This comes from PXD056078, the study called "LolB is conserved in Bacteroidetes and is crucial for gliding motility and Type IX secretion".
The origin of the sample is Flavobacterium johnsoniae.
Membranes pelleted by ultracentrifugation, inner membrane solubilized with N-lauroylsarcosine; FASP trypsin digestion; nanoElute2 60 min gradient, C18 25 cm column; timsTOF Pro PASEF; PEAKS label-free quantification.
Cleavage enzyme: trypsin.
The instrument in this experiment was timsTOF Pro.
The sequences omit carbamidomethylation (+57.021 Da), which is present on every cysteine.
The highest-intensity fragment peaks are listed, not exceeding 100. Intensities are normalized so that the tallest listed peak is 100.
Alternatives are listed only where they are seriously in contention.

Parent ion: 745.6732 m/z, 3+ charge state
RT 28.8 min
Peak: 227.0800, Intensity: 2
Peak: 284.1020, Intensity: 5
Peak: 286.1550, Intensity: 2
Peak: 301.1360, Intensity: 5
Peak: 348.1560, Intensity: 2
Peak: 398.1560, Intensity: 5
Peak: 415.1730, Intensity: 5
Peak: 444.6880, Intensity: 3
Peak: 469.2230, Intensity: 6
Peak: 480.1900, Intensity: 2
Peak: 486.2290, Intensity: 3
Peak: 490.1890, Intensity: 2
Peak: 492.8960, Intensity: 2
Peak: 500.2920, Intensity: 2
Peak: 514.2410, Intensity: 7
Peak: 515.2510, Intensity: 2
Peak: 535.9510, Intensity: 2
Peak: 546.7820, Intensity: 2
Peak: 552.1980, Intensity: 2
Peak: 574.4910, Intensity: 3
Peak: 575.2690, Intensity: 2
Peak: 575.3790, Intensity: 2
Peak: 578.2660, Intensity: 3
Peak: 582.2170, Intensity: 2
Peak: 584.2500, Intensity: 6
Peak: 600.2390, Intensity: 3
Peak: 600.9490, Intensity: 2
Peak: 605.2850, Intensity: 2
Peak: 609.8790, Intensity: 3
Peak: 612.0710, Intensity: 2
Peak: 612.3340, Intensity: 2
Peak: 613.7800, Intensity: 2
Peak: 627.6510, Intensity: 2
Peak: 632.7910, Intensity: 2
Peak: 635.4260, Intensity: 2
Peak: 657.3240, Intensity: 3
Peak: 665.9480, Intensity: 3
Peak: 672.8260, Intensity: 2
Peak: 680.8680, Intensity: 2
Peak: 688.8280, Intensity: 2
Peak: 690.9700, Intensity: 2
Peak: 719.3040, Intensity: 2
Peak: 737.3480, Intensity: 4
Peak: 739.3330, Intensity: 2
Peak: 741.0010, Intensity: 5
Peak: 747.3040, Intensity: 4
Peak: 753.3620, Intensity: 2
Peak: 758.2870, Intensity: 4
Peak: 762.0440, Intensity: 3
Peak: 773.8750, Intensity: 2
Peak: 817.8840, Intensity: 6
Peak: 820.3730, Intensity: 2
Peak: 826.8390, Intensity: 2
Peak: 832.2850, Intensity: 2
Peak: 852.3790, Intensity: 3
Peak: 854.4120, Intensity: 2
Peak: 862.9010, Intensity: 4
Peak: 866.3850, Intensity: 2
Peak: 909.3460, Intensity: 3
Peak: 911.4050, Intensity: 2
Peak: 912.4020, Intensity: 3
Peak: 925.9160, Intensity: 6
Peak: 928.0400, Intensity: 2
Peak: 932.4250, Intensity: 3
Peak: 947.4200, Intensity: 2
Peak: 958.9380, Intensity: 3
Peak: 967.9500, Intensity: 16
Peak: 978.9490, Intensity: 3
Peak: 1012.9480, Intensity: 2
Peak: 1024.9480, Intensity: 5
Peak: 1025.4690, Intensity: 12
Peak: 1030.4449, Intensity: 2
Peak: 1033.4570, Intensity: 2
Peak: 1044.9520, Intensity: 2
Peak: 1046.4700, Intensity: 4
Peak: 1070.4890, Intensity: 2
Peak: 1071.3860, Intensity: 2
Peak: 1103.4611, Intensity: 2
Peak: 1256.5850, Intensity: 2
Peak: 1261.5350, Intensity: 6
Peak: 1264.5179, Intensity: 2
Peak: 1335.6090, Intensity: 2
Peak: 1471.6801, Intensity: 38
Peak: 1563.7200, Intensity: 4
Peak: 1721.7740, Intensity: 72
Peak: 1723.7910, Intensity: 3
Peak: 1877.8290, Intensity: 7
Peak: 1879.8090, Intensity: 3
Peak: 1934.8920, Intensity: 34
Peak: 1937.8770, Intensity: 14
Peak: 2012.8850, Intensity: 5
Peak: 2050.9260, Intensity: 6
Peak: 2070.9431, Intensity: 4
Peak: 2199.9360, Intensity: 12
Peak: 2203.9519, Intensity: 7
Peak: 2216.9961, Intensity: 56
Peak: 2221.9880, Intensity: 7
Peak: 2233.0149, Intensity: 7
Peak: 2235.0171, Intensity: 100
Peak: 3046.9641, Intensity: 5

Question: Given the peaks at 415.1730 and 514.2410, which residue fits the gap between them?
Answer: They sit 99.0680 apart, and that matches valine (V) (residue mass 99.0684).

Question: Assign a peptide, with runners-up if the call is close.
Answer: WNGGVSYPIQSGHGCIGCSAK [0.99]

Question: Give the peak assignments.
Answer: precursor (2235.0171), y(16) (1721.7740), y(14) (1471.6801), y(19) (1934.8920), y(19)++ (967.9500), y(18) (1877.8290), b(5) (514.2410), y(12) (1261.5350), y(15)++ (817.8840), b(6)-NH3 (584.2500), b(2)-NH3 (284.1020), y(20)++ (1024.9480), b(4) (415.1730), y(10) (1046.4700), b(7)-NH3 (747.3040), y(8) (852.3790), y(19)-H2O++ (958.9380), b(20)++ (1044.9520), internal SYP (348.1560)

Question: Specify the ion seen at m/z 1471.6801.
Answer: The signal at m/z 1471.6801 corresponds to y(14), namely the last 14 residues (PIQSGHGCIGCSAK), charge 1+.

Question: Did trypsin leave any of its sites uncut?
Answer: None were missed.